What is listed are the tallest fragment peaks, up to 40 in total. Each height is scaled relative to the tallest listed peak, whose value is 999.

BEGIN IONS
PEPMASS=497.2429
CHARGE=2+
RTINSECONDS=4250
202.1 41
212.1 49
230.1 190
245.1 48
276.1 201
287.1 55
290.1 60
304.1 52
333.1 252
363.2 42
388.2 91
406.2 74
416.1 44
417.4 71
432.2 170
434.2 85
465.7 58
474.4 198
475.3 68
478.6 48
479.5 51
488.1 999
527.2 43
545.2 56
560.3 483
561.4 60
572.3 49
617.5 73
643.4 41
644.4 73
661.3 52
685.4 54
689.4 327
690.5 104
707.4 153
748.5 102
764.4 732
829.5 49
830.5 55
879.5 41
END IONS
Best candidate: (cam)-GDGFGAVWK (0.55); else GD(cam)GFGAVWK (0.20)
Same sequence; the site is what is uncertain.
Peak assignments (first sequence): [(202.1, "a2"), (212.1, "b2-H2O"), (230.1, "b2"), (287.1, "b3"), (333.1, "y2"), (406.2, "a4"), (416.1, "b4-H2O"), (432.2, "y3"), (434.2, "b4"), (488.1, "p-H2O 2+"), (560.3, "y5"), (561.4, "y5 M+1"), (643.4, "b7-H2O"), (661.3, "b7"), (707.4, "y6"), (764.4, "y7"), (829.5, "b8-H2O"), (879.5, "y8")]

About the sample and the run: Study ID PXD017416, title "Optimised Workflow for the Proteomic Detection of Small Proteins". The biological material was derived from Bacillus subtilis subsp. subtilis str. 168. The sample: strain: 168 trp+; material: cells; extract: trypsin digest; method: LTQ Orbitrap Elite, CID. The proteins underwent trypsin digestion. Fragmentation type: CID. Fragments were measured at unit resolution, so match them within 0.5 m/z.